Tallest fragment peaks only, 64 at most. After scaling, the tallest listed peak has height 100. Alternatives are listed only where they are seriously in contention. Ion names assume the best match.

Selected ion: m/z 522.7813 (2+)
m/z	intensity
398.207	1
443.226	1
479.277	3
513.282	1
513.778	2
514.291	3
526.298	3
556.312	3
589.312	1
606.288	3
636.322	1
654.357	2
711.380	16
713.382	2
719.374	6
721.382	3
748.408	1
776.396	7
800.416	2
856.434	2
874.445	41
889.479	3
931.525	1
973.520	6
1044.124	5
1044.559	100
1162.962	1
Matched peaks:
398.207,y3 +EIH
526.298,y4 +K
654.357,y5 +Q
711.380,y6 +G
874.445,y7 +Y
973.520,y8 +V
776.396,b7
889.479,b8 +I
856.434,y7-H2O
748.408,a7
513.778,p-H2O++
1044.559,p
443.226,internal GQKE
Plausible peptides:
* AVYGQKEIH (high)
PTMs: none; Chemical formula: C47H73N13O14; Theoretical neutral mass: 1043.5400 Da; Precursor mass error: +7.7 ppm; Matched intensity: 84%; Bond coverage: 8 of 8; Taxon: Homo sapiens; Neutral mass: 1043.548 Da

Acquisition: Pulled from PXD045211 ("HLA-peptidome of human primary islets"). Sample origin: Homo sapiens. Sample details: material: pancreatic islets; clinical group: non-diabetic donor; treatment: none (untreated); extract: HLA class I-bound peptides (W6/32 immunoprecipitation). Protease digestion: not performed. Which instrument? timsTOF SCP.